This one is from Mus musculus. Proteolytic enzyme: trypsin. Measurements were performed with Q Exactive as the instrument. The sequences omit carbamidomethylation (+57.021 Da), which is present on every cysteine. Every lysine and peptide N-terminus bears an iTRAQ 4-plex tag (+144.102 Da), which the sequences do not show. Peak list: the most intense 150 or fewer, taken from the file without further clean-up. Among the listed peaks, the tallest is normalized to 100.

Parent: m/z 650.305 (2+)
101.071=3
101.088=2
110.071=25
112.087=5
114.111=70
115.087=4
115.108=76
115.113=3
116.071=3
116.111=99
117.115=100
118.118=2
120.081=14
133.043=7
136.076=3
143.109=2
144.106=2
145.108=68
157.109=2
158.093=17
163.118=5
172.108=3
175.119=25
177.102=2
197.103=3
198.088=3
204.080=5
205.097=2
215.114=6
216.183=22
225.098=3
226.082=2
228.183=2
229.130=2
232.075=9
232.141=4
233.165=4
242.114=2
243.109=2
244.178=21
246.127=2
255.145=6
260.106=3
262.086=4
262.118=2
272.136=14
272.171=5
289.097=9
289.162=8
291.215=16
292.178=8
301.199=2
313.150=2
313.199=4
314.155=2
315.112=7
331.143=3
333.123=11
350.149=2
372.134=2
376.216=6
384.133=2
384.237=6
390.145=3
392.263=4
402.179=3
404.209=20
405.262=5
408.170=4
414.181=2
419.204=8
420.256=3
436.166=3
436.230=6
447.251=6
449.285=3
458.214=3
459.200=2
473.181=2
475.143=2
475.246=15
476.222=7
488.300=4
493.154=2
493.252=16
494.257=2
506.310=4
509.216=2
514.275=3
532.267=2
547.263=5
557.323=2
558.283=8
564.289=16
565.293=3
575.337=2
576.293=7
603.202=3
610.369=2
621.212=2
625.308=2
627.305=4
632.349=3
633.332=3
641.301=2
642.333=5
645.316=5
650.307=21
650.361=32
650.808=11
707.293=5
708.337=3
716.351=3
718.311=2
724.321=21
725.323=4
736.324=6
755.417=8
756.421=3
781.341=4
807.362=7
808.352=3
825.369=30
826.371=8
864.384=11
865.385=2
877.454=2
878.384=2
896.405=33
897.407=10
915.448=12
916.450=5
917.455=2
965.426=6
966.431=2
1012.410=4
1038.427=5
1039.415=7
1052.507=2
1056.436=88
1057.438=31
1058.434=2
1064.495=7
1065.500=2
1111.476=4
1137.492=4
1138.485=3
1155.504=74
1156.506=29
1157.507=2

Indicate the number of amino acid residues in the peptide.
Residues: 11.

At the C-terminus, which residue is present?
Arginine, written R.

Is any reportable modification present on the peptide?
No reportable modification.

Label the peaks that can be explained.
175.119: y1 +R; 232.141: y2 +G; 289.162: y3 +G; 436.230: y4 +F; 493.252: y5 +G; 564.289: y6 +A; 724.321: y7 +C; 825.369: y8 +T; 896.405: y9 +A; 1056.436: y10 +C; 244.178: b1 +V; 404.209: b2 +C; 475.246: b3 +A; 576.293: b4 +T; 736.324: b5 +C; 807.362: b6 +A; 864.384: b7 +G; 157.109: y1-H2O; 158.093: y1-NH3; 215.114: y2-NH3; 272.136: y3-NH3; 419.204: y4-NH3; 476.222: y5-NH3; 547.263: y6-NH3; 707.293: y7-NH3; 1038.427: y10-H2O; 1039.415: y10-NH3; 558.283: b4-H2O; 718.311: b5-H2O; 216.183: a1; 376.216: a2; 447.251: a3; 641.301: parent-H2O(2+); 650.307: parent(2+); 177.102: int. GF-CO; 204.080: int. CA-CO; 205.097: int. GF; 232.075: int. CA; 262.086: int. TC; 262.118: int. GFG; 289.097: int. CAG; 315.112: int. CAT-H2O; 333.123: int. CAT; 390.145: int. TCAG; 436.166: int. CAGF; 493.154: int. CATC; 112.087: imm. R-NH3; 120.081: imm. F; 133.043: imm. C(cam); 145.108: cleaved tag; 114.111: reporter ion; 115.108: reporter ion; 115.113: reporter ion; 116.111: reporter ion; 117.115: reporter ion; 118.118: reporter ion M+1; 494.257: y5 M+1; 565.293: y6 M+1; 650.808: parent(2+) M+1; 725.323: y7 M+1; 826.371: y8 M+1; 865.385: b7 M+1; 897.407: y9 M+1; 1057.438: y10 M+1; 1058.434: y10 M+2

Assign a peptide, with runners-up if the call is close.
VCATCAGFGGR
Confidence: confident, 99%
Close rivals: none